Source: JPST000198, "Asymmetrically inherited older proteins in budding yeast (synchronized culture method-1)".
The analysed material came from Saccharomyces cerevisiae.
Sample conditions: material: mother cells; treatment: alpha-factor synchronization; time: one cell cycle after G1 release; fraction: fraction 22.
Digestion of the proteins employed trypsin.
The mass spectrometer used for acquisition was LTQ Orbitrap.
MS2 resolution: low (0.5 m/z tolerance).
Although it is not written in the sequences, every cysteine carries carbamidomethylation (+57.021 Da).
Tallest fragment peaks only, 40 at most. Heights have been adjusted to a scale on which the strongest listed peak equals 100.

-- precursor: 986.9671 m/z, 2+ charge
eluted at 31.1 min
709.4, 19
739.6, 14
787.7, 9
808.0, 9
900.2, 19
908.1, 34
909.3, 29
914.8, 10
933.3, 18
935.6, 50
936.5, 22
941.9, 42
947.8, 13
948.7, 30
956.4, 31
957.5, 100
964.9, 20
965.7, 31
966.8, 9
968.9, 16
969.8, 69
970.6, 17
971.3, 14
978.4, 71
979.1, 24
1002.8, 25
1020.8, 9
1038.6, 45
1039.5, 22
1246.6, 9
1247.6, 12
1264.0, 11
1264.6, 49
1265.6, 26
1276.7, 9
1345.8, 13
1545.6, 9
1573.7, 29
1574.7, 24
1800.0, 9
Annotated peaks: 1038.6 (y8) | 1264.6 (y10) | 739.6 (y12++) | 808.0 (y13++) | 709.4 (b6) | 935.6 (b8) | 1276.7 (b11) | 1573.7 (b13) | 1246.6 (y10-H2O) | 1247.6 (y10-NH3) | 978.4 (precursor-H2O++) | 936.5 (b8 M+1) | 1039.5 (y8 M+1) | 1265.6 (y10 M+1) | 1574.7 (b13 M+1)
Sequences that fit: {"WATHGRPEQVNCHPQR": 0.90}
Modifications: only the fixed ones
Elemental formula: C83H125N31O24S
Theoretical neutral mass: 1971.9234 Da
Share of listed intensity explained: 40%
Bond coverage: 6 of 15
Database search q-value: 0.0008
Measured neutral mass: 1971.920 Da